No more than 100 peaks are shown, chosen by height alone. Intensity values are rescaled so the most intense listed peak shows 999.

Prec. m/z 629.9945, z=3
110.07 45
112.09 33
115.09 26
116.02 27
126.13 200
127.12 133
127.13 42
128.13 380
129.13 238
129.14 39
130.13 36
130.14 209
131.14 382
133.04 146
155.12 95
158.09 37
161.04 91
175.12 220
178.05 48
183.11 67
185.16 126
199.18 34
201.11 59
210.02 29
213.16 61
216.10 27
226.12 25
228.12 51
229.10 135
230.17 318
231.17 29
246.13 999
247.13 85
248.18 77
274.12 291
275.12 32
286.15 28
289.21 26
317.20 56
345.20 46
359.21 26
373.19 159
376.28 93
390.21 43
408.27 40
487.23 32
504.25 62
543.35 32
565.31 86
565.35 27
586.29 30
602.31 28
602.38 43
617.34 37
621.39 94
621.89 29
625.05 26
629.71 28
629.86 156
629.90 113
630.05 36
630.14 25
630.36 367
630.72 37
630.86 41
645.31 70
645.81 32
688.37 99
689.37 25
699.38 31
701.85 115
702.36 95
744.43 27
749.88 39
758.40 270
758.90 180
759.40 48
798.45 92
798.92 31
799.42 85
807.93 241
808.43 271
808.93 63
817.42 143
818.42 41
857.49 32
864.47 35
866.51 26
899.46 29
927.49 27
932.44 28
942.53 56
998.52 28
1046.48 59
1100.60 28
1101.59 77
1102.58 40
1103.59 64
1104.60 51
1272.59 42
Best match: C[Carbamidomethyl]LVILSRNDEALNSQR
Confidence: very high
Close rivals: n/a
Elemental formula: C77H134N26O27S | Calculated monoisotopic mass: 1886.9632 Da | Precursor mass error: -0.8 ppm | Bonds covered: 13 of 15 | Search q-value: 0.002 | Order taken from the database: S6-R7, S14-Q15
What each peak is:
112.09	imm R-NH3
126.13	reporter
127.12	reporter
127.13	reporter
128.13	reporter
129.13	reporter
129.14	reporter
130.13	reporter
130.14	reporter
131.14	reporter
133.04	a1
158.09	y1-NH3
175.12	y1
185.16	internal-LV-CO
213.16	internal-LV
216.10	internal-SQ
246.13	a2
247.13	a2 iso1
274.12	b2
275.12	b2 iso1
286.15	y2-NH3
345.20	a3
373.19	b3
390.21	y3
487.23	y4-NH3
504.25	y4
617.34	y5
645.31	y11(2+)
645.81	y11(2+) iso1
688.37	y6
689.37	y6 iso1
701.85	y12(2+)
702.36	y12(2+) iso1
749.88	b13(2+)
758.40	y13(2+)
758.90	y13(2+) iso1
759.40	y13(2+) iso2
798.92	y14-H2O(2+)
807.93	y14(2+)
808.43	y14(2+) iso1
808.93	y14(2+) iso2
817.42	y7
818.42	y7 iso1
864.47	y15(2+)
932.44	y8
1046.48	y9
1272.59	y11-NH3

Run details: Peptides were generated by digestion with trypsin.